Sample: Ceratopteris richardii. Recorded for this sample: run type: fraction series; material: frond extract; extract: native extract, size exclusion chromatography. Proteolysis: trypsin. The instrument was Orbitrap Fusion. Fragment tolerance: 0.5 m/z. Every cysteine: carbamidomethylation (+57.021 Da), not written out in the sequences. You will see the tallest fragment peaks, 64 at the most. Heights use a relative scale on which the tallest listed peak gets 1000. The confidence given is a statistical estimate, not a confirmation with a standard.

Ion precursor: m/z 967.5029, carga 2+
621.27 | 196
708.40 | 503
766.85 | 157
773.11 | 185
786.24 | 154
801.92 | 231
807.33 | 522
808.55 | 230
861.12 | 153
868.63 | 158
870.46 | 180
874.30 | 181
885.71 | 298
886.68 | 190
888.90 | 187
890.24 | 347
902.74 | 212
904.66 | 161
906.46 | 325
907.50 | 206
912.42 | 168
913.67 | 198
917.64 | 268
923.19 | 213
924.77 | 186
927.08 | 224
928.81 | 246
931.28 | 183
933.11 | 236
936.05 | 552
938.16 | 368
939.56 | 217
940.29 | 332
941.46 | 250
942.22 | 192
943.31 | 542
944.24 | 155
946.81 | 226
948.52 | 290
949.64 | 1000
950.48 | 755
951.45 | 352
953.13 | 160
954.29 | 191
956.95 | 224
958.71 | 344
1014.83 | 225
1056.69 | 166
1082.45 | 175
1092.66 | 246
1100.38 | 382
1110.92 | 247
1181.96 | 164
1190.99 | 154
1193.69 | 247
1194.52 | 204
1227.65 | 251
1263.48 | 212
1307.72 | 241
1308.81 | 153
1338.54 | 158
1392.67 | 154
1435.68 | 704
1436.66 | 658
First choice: VQASIGANTWVVSGTSQTK
Posterior probability: 0.99
Formula: C83H136N24O29
Precursor error: +0.4 ppm
Explained intensity: 26%
Bonds covered: 8 of 18
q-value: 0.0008
Species: Ceratopteris richardii
Neutral mass: 1932.991 Da
Peak annotations: 621.27: y6; 708.40: y7; 807.33: y8; 906.46: y9; 1092.66: y10; 1193.69: y11; 1307.72: y12; 1435.68: y14; 958.71: p-18(2+); 907.50: y9 13C; 1194.52: y11 13C; 1308.81: y12 13C; 1436.66: y14 13C